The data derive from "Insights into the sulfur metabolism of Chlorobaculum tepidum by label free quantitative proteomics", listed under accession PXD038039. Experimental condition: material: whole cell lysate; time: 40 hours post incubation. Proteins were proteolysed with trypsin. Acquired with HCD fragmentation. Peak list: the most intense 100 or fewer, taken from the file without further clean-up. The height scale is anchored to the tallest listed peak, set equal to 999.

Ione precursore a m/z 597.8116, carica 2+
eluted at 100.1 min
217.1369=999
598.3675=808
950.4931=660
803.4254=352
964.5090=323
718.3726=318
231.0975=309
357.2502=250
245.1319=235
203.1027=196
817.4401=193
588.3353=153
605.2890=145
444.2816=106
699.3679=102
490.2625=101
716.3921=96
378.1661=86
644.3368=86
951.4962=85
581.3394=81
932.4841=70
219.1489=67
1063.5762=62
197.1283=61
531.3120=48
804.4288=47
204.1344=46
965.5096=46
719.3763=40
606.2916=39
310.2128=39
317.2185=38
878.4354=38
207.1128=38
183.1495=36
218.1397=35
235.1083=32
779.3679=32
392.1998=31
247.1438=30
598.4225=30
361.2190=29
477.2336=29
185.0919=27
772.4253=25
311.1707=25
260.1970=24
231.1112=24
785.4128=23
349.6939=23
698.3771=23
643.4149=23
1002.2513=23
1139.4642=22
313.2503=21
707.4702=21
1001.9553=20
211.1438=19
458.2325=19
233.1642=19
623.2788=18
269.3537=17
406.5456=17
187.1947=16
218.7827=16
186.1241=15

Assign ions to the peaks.
ion	m/z
y2 +LK	260.20
y3 +P	357.25
y4 +S	444.28
y5 +S	531.31
y6 +G	588.34
y7 +Q	716.39
y8 +S	803.43
y9 +F	950.49
y10 +I	1063.58
b2 +MI	245.13
b3 +F	392.20
y7-H2O	698.38
y7-NH3	699.37
y7-H2O²⁺	349.69
y8-H2O	785.41
y9-H2O	932.48
a2	217.14
internal PL-CO	183.15
internal SP	185.09
internal FS-CO	207.11
internal PL	211.14
internal FS	235.11
a2 13C	218.14
y8 13C	804.43
y9 13C	951.50

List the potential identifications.
- MIFSQGSSPLK	0.99
Looks chimeric with: TEFVIDEVSR [z=2] - b2 231.10, y3 361.22, b3 378.17, b4 477.23, y4 490.26, y5 605.29, y6 718.37, y7 817.44, y8 964.51